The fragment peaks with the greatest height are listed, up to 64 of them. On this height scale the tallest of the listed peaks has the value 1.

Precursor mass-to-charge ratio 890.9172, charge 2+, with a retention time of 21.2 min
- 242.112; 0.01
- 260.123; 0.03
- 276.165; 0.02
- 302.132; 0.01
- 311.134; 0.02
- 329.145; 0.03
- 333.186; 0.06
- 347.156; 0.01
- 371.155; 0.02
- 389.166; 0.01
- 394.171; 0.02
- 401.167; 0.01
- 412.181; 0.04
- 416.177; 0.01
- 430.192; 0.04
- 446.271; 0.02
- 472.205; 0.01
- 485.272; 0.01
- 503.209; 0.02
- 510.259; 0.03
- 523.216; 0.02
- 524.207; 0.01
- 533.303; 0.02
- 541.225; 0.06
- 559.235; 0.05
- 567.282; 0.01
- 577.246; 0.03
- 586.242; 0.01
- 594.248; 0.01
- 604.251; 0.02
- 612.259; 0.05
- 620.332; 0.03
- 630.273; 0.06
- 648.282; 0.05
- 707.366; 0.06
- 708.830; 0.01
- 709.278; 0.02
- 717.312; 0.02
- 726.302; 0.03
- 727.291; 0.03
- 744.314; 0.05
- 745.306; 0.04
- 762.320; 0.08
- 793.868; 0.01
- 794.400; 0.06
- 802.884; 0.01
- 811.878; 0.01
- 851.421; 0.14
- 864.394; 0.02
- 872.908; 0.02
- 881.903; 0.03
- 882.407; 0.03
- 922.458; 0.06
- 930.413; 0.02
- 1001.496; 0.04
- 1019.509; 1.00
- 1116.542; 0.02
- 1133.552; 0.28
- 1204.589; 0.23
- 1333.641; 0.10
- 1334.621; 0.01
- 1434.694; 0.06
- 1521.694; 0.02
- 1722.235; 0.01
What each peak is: b3-H2O = 242.112, b3 = 260.123, y2 = 276.165, internal TEA = 302.132, b4-H2O = 329.145, y3 = 333.186, b4 = 347.156, internal STEA = 389.166, internal EANP = 412.181, internal TEAN = 416.177, b5-H2O = 430.192, y4 = 446.271, y11 2+ = 510.259, y5 = 533.303, b6-H2O = 559.235, y12 2+ = 567.282, b6 = 577.246, y6 = 620.332, b7-H2O = 630.273, b7 = 648.282, y7 = 707.366, y15-H2O 2+ = 708.830, b8-H2O = 744.314, b8-NH3 = 745.306, b8 = 762.320, y8 = 794.400, y17-H2O 2+ = 802.884, y17 2+ = 811.878, y9 = 851.421, parent-H2O 2+ = 881.903, parent-NH3 2+ = 882.407, y10 = 922.458, b10 = 930.413, y11-H2O = 1001.496, y11 = 1019.509, y12 = 1133.552, y13 = 1204.589, y14 = 1333.641, y15 = 1434.694, y16 = 1521.694
Candidate: SATSTEANPAGSSSSLGTR
Conf.: 99%
Competing matches: -
PTMs: none
Share of listed intensity explained: 85%
Bonds covered: 16 of 18
Observed mass: 1779.820 Da
Order not shown by the fragments: S1-A2, T18-R19

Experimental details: Recorded for this sample: run type: standard. Frag. method: HCD. Origin: chemical peptide synthesis.